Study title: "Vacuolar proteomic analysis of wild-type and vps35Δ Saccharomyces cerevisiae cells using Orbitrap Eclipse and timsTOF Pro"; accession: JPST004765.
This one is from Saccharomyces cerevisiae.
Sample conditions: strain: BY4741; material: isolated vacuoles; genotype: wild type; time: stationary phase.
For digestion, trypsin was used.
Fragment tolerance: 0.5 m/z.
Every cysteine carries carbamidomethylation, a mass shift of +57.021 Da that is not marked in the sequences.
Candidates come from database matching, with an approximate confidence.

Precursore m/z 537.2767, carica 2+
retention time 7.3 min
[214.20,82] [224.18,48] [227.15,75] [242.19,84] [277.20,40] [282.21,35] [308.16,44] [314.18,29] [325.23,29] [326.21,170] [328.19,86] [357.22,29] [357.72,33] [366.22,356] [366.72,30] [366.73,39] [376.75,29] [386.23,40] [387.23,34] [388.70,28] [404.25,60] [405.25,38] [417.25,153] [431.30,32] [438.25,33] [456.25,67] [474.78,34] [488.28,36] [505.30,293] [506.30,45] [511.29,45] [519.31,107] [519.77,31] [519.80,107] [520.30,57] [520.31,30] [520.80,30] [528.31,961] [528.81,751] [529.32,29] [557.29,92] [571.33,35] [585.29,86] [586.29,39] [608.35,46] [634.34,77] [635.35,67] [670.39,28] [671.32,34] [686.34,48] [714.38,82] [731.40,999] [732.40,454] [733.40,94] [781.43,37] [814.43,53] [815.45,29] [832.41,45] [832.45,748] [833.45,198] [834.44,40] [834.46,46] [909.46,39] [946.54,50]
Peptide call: QITPETQEK
Posterior probability: 0.99
Monoisotopic mass: 1072.5401 Da; Error: -1.1 ppm; Bond coverage: 5 of 8; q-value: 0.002; Protein: V-type proton ATPase subunit F (VMA7, P39111); Protein positions: 27-35; Precursor neutral mass: 1072.539 Da; Termini: one end was not made by the enzyme; Residues whose order the peaks leave open: Q1-I2, Q7-K9
Peak labels: 404.25 = y3; 505.30 = y4; 634.34 = y5; 731.40 = y6; 366.22 = y6(2+); 832.45 = y7; 242.19 = b2; 670.39 = b6; 386.23 = y3-H2O; 488.28 = y4-NH3; 714.38 = y6-NH3; 814.43 = y7-H2O; 224.18 = b2-H2O; 325.23 = b3-H2O; 326.21 = b3-NH3; 781.43 = b7-NH3; 909.46 = b8-H2O; 214.20 = a2; 528.31 = parent-H2O(2+); 506.30 = y4 13C; 732.40 = y6 13C; 833.45 = y7 13C